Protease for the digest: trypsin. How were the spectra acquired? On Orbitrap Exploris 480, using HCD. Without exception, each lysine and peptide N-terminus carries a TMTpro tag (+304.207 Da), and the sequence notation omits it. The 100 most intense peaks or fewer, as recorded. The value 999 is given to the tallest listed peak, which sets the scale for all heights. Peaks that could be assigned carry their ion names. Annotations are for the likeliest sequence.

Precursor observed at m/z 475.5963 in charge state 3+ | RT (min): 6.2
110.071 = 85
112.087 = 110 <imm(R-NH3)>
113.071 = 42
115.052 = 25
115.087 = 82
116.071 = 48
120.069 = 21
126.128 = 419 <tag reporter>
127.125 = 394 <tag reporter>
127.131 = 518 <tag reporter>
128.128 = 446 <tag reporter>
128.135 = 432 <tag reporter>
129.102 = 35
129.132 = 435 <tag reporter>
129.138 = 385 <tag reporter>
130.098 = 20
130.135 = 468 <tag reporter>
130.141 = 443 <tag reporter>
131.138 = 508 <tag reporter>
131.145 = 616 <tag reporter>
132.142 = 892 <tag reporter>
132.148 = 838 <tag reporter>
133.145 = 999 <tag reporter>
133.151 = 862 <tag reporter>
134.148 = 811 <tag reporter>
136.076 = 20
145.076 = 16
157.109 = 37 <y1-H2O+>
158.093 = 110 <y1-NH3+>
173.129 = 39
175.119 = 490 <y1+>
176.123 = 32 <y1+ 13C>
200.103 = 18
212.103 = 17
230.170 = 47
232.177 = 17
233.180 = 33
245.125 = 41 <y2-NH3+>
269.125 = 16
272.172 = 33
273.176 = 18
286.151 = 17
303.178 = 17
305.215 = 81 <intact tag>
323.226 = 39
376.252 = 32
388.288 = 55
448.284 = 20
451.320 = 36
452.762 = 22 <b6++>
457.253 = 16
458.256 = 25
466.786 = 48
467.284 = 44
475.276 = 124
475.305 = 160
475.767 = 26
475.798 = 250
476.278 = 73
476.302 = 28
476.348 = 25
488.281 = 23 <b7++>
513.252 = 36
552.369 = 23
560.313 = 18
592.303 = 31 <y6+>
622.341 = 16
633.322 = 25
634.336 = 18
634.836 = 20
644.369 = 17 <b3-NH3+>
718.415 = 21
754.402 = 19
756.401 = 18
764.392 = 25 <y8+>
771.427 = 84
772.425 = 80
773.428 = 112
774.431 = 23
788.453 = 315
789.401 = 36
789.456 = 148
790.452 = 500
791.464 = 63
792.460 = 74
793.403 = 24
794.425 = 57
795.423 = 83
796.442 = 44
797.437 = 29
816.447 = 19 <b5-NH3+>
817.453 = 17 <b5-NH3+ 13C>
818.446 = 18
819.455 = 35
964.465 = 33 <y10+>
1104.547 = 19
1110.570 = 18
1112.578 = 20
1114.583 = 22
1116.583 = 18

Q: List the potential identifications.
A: RAEATAASTSR
Estimated probability: 99%

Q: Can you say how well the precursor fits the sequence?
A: Calculation gives m/z 475.5974, hence an error of -2.3 ppm.

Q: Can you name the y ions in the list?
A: y1, y6, y8 and y10.